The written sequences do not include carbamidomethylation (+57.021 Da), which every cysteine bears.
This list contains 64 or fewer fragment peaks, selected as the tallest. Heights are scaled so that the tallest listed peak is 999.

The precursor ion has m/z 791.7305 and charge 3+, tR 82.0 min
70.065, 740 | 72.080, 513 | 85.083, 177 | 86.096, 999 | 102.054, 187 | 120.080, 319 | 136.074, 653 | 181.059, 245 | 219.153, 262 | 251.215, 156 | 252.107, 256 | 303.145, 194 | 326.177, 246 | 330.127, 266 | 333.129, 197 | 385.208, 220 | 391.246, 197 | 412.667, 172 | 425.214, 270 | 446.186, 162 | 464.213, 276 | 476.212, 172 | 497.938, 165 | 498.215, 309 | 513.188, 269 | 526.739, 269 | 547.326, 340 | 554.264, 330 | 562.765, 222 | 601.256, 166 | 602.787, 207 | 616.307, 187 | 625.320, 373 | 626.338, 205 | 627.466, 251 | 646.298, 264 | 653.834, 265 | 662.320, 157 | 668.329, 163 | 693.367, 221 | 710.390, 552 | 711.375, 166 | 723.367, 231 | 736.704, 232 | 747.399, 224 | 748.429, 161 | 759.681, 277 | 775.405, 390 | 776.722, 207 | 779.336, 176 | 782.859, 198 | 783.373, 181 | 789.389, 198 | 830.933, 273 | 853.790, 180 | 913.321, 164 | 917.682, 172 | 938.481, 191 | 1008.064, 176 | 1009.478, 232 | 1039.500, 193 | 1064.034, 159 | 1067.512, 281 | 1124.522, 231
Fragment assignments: 70.07: imm. P, 72.08: imm. V, 86.10: imm. L/I, 102.05: imm. E, 136.07: imm. Y, 303.15: b2-NH3, 330.13: int. DDV, 391.25: a3, 547.33: y5, 554.26: b9-NH3++, 562.77: b9++, 602.79: b10-NH3++, 616.31: y11-H2O++, 625.32: y11++, 653.83: y12++, 662.32: b5, 693.37: y6-NH3, 710.39: y6, 775.41: b6, 782.86: b13++, 938.48: b7, 1039.50: y9, 1067.51: b8, 1124.52: b9
Candidate sequences:
- YRVENLYEGPLDDVYSTAIR (confidence 0.90)
Elemental formula: C106H161N27O35 | Explained intensity: 48% | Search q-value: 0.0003 | From protein: Elongation factor 2 (L484_016271, W9R0F3) | Residues: 387-406 | Measured neutral mass: 2372.170 Da

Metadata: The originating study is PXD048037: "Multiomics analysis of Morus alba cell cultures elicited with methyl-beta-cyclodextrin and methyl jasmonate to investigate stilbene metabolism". Sample species: Morus alba. Sample details: material: suspension culture cells; extract: total protein, phenol extraction, tryptic digest. Enzyme used for proteolysis: trypsin. The fragmentation method was CID, and the measurements were made on 6550 iFunnel Q-TOF LC/MS.